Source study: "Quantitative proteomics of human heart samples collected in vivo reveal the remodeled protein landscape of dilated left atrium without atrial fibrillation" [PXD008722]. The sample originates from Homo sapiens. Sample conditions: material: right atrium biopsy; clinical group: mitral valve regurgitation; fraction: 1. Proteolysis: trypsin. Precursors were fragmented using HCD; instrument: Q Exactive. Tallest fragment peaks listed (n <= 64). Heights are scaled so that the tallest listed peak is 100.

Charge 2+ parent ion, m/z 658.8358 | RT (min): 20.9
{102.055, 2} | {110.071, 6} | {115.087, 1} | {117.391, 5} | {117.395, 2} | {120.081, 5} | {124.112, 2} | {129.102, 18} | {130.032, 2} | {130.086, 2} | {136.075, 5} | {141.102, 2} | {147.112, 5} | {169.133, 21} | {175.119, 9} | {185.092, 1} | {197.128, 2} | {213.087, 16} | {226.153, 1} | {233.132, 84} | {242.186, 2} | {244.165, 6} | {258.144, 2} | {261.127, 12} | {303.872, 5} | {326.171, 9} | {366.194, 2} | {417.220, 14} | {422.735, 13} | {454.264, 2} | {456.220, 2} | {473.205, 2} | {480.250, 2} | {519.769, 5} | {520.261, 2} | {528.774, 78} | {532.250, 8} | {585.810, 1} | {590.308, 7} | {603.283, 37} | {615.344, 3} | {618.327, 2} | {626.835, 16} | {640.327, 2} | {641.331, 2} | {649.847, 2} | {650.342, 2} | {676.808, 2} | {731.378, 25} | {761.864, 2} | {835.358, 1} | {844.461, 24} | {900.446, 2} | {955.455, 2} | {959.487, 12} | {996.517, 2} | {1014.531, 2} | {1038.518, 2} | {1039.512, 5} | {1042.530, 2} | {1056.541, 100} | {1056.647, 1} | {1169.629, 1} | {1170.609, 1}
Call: M[+15.9949]LPDLKADNQR (near certain, 99%)
Elemental formula: C54H93N17O19S | Theoretical neutral mass: 1315.6554 Da | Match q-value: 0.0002 | Protein match: Protein phosphatase 1 regulatory subunit 12A (PPP1R12A, O14974) | Taxon: Homo sapiens | Residues whose order the peaks leave open: N9-Q10
Assignments: 175.119 y1, 417.220 y3, 532.250 y4, 603.283 y5, 731.378 y6, 366.194 y6^2, 844.461 y7, 422.735 y7^2, 959.487 y8, 480.250 y8^2, 1056.541 y9, 528.774 y9^2, 1169.629 y10, 261.127 b2, 473.205 b4, 900.446 b8, 1038.518 y9-18, 1039.512 y9-17, 519.769 y9-18^2, 520.261 y9-17^2, 197.128 b2-64, 233.132 a2, 626.835 parent-64^2, 185.092 int. PD-28, 213.087 int. PD, 242.186 int. LK, 326.171 int. LPD, 454.264 int. PDLK, 640.327 int. PDLKAD